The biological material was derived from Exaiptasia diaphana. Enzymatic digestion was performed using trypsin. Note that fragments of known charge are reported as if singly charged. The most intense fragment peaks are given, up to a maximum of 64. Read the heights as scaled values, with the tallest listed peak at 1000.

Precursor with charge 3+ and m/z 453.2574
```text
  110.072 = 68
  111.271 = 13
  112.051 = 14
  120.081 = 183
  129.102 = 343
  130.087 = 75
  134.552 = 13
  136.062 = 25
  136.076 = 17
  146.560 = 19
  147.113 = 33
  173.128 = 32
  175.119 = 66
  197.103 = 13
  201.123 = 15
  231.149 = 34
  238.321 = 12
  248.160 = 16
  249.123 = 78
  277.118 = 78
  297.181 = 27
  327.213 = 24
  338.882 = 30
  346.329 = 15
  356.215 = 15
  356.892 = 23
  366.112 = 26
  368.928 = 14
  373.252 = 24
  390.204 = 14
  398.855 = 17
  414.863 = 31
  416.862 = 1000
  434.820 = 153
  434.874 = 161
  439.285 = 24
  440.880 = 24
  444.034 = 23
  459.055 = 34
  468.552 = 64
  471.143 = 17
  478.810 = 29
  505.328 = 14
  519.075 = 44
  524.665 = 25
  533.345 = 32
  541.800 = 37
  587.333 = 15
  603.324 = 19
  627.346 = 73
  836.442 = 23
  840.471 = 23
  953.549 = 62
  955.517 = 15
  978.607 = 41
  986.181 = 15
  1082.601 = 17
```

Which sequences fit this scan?
1) KFELGRPPANTK: high, 99%

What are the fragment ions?
imm F at 120.081, y1-H2O at 129.102, y1-NH3 at 130.087, y1 at 147.113, y2 at 248.160, y10++ at 541.800, y6 at 627.346, y8 at 840.471, y9 at 953.549, y10 at 1082.601

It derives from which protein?
40S ribosomal protein S8 (A0A913YF48), residues 73 to 84.

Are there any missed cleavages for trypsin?
Missed after K1; count 1.

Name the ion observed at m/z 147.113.
Identity of m/z 147.113: y1 - the last residue (K), charge 1+.

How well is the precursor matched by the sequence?
A theoretical m/z of 453.2577 puts the error at -0.7 ppm.